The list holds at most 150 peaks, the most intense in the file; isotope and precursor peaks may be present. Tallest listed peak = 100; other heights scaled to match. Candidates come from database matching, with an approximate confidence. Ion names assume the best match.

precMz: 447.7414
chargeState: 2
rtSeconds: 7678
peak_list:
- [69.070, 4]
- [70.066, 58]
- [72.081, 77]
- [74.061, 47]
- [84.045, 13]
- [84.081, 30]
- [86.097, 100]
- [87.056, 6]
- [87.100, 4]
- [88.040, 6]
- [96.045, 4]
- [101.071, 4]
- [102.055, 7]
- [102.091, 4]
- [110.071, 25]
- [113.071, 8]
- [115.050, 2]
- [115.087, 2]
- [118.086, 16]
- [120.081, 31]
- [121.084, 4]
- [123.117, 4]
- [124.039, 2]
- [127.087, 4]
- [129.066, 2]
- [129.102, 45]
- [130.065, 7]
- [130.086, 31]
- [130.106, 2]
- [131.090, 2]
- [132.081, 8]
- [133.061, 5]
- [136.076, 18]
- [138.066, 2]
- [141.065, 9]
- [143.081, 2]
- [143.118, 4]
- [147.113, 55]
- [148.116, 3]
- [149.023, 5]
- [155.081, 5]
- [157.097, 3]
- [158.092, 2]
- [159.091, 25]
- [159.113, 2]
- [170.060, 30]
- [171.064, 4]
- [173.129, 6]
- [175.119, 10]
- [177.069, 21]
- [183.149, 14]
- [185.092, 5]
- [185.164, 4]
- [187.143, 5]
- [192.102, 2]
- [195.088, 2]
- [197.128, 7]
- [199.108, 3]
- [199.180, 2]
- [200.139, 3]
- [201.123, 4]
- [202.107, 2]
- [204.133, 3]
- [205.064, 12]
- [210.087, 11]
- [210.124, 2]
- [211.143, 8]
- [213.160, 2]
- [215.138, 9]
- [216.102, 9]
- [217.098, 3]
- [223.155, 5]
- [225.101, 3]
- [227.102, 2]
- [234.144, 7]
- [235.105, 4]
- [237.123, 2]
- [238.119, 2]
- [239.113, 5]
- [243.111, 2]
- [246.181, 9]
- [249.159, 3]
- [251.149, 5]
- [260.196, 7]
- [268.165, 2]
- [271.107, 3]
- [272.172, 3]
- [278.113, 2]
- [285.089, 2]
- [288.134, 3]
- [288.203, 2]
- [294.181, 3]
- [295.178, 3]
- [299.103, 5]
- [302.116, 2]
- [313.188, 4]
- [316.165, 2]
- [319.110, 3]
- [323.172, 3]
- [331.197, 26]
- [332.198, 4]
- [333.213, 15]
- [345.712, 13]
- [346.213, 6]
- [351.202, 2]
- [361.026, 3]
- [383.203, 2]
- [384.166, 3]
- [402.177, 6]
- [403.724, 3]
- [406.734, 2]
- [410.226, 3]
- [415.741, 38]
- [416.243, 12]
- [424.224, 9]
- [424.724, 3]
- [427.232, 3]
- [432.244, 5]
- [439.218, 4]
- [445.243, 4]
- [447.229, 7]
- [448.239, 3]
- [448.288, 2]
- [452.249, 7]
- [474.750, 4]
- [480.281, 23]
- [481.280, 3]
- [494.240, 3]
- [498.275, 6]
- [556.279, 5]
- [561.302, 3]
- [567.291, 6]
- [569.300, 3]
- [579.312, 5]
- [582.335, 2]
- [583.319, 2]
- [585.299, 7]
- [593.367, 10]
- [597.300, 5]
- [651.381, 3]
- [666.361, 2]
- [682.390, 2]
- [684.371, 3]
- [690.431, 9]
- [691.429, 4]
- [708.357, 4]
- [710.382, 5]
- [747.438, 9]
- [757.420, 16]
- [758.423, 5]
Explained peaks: {"70.07": "immonium P", "72.08": "immonium V", "84.08": "immonium K-17", "86.10": "immonium L/I", "87.10": "immonium L/I M+1", "120.08": "immonium F", "121.08": "immonium F M+1", "127.09": "internal GP-28", "129.10": "y_1-18", "130.09": "y_1-17", "130.11": "y_1-18 M+1", "131.09": "y_1-17 M+1", "141.07": "b_2-64", "147.11": "y_1", "148.12": "y_1 M+1", "155.08": "internal GP", "177.07": "a_2", "183.15": "internal PL-28", "205.06": "b_2", "211.14": "internal PL", "238.12": "b_3-64", "246.18": "y_2", "268.17": "internal GPL", "302.12": "b_3", "333.21": "y_3", "345.71": "y_6(2+)", "346.21": "y_6(2+) M+1", "351.20": "b_4-64", "415.74": "parent-64(2+)", "416.24": "parent-64(2+) M+1", "445.24": "internal PLFS", "480.28": "y_4", "481.28": "y_4 M+1", "585.30": "b_6-64", "593.37": "y_5", "684.37": "b_7-64", "747.44": "y_7"}
Putative peptide: M(+15.99)GPLFSVK
Match confidence: 0.99
Close rivals: none
Monoisotopic mass: 893.4681 Da
Bond coverage: 7 of 7
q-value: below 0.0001
Protein match: Serrate RNA effector molecule homolog (srrt, Q66I22)
Taxon: Danio rerio
Measured neutral mass: 893.468 Da
Stretches of unproven order: none

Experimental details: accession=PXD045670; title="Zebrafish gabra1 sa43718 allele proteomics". Sample organism: Danio rerio. Conditions of this sample: material: whole brain homogenate. Proteins were subjected to digestion with trypsin. Which instrument? Q Exactive.